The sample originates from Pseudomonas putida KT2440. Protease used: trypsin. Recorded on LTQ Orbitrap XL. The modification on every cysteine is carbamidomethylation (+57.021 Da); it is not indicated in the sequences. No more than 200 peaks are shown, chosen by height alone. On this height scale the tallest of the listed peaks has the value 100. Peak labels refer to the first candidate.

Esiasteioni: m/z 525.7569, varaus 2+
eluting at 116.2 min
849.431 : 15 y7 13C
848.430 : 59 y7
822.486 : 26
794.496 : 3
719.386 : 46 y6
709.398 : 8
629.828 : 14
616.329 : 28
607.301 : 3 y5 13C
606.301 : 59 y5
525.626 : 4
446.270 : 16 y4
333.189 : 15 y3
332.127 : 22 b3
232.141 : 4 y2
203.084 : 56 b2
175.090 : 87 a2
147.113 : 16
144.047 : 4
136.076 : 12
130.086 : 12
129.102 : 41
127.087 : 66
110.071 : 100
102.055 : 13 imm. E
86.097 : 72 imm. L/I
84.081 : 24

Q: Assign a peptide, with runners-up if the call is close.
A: AMELCLTGR
Estimated probability: 99%
Alternative assignments: none close

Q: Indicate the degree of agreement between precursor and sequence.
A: The theoretical value, m/z 525.7572, yields a relative error of -0.5 ppm.

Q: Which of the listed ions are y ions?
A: y2, y3, y4, y5, y6 and y7.

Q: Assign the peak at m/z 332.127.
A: m/z 332.127 is labelled b3, which refers to the first 3 residues (AME), charge 1+.

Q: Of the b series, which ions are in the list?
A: b2 and b3.